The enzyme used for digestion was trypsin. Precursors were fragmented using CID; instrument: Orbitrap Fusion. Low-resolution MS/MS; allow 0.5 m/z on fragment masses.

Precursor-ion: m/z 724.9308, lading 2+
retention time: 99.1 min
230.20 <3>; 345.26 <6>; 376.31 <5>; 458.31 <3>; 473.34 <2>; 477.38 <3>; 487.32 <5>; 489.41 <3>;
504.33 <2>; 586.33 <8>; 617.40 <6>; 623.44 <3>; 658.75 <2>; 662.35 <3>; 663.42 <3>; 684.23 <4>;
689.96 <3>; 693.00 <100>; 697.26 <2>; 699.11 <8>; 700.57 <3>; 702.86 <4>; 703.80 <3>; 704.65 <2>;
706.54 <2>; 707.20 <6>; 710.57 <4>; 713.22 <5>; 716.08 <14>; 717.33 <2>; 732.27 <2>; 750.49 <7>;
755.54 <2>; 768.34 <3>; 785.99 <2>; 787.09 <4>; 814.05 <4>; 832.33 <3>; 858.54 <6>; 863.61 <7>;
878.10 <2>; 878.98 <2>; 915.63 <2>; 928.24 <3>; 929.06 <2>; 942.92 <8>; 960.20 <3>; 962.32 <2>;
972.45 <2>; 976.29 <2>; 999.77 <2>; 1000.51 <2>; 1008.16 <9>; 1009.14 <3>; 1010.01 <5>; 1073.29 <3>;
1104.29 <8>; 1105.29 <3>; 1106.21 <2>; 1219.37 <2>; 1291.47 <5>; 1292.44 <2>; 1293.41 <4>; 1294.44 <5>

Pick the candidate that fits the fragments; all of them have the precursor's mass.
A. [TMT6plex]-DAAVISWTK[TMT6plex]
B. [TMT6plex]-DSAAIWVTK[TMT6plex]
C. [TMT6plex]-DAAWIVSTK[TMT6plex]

[TMT6plex]-DAAVISWTK[TMT6plex], choice A.

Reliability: very strong
Fragment matches:
b1 345.26
y1 376.31
y2 477.38
b3 487.32
b4 586.33
y3 663.42
parent-H2O^2 716.08
y4 750.49
y5 863.61